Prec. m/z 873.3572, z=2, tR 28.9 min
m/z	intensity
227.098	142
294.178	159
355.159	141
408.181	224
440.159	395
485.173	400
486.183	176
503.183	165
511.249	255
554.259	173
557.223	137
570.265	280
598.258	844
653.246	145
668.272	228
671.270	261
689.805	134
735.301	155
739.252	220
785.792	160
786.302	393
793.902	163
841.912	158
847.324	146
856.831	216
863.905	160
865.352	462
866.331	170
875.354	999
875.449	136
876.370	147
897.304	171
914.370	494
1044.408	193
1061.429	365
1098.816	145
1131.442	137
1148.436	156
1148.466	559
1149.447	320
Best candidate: (pyro)-EMQNLSFQDC(cam)YSNK
Confidence: fair, 75%
Other contenders: anything else [speculative, 25%]
Neutral mass: 1744.700 Da
Annotated peaks:
485.17: b4+
511.25: y4+
570.27: a5+
598.26: b5+
668.27: b6-NH3+
671.27: y5+
786.30: y6+
914.37: y7+
1044.41: y8-NH3+
1061.43: y8+
1131.44: y9-NH3+
1148.47: y9+

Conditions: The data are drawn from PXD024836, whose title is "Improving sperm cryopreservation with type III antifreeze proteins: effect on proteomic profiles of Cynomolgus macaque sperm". The sample: organism: Macaca fascicularis; material: sperm. Enzyme used for proteolysis: trypsin. The measurements were made on timsTOF Pro.